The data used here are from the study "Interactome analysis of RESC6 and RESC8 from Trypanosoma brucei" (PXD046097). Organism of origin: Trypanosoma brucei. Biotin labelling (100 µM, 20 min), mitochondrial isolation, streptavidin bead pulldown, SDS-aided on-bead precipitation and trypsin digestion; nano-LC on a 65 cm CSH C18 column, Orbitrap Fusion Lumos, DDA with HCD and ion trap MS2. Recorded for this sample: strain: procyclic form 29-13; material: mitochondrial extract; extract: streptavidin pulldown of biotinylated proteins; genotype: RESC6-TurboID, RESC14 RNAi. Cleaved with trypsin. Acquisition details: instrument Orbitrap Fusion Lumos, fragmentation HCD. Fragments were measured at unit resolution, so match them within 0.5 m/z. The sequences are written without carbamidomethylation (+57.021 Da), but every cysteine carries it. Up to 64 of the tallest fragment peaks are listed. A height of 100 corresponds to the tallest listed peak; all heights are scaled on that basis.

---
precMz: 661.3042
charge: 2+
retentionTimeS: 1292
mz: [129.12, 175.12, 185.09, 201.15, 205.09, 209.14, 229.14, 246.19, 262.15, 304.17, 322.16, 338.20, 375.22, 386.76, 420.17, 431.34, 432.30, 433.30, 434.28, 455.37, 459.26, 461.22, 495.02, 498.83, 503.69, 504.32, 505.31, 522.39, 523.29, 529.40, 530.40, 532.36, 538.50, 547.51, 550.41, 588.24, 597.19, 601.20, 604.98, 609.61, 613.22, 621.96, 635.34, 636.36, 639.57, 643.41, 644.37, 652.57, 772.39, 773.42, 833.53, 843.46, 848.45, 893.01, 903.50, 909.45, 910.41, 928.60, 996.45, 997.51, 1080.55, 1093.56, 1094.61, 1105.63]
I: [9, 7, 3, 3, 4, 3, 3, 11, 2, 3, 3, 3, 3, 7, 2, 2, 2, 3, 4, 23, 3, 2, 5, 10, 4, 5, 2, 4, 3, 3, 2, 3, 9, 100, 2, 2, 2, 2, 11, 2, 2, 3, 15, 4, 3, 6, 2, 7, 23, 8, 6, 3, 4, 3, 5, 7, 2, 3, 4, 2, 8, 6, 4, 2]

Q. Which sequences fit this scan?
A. LDPSHHMEEAR, probability 0.99

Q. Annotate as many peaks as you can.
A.
y9++	547.51
y7++	455.37
y6	772.39
y5	635.34
y10++	604.98
y2	246.19
y8++	498.83
y9-H2O++	538.50
y6 13C	773.42
y1	175.12
y7	909.45
y6++	386.76
y9	1093.56
y4	504.32
y9 13C	1094.61
y8	996.45
y5 13C	636.36
a2	201.15
y3	375.22
b5-H2O	532.36
b5	550.41
y8 13C	997.51
y7 13C	910.41
y4 13C	505.31

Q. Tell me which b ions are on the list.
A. b5.

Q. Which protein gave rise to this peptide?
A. Uncharacterized protein (Tb07.27E10.570, Q57ZG1), residues 590 to 600.

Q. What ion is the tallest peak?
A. The peak at m/z 547.51 belongs to y9++, i.e. the last 9 residues (PSHHMEEAR), charge 2+.

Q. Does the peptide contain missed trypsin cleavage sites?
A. None present.